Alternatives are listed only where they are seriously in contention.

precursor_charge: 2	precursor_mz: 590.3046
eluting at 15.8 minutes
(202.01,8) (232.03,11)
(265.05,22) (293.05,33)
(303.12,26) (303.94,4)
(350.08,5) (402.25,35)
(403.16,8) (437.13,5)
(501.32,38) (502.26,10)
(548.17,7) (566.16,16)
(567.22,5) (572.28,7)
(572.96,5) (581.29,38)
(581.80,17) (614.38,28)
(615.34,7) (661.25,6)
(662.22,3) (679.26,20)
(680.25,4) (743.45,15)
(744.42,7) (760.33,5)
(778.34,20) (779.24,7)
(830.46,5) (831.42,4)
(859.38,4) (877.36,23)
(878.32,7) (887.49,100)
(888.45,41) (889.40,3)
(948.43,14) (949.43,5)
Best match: YEGSEIVVAGR, 99%
Mods: none
Theoretical neutral mass: 1178.5932 Da
Intensity explained: 93%
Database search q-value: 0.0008
Protein match: Inter-alpha-trypsin inhibitor heavy chain H1 (ITIH1, P19827)
Location: 504-514
Organism: Homo sapiens
Neutral mass: 1178.595 Da
Termini: one end was not made by the enzyme
Order taken from the database: Y1-E2, G10-R11
Assignments: y2 (232.03); y3 (303.12); y4 (402.25); y5 (501.32); y6 (614.38); y7 (743.45); y8 (830.46); y9 (887.49); b2 (293.05); b3 (350.08); b4 (437.13); b5 (566.16); b6 (679.26); b7 (778.34); b8 (877.36); b9 (948.43); b5-H2O (548.17); b6-H2O (661.25); b7-H2O (760.33); b8-H2O (859.38); a2 (265.05); parent-H2O++ (581.29); y4 13C (403.16); y5 13C (502.26); b5 13C (567.22); y6 13C (615.34); b6-H2O 13C (662.22); b6 13C (680.25); y7 13C (744.42); b7 13C (779.24); y8 13C (831.42); b8 13C (878.32); y9 13C (888.45); b9 13C (949.43)

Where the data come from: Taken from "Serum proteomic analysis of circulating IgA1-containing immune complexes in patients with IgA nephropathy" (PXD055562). The sample derives from Homo sapiens. Protease: trypsin. Instrument: LTQ Orbitrap Velos. Expect fragment mass errors of up to 0.5 m/z.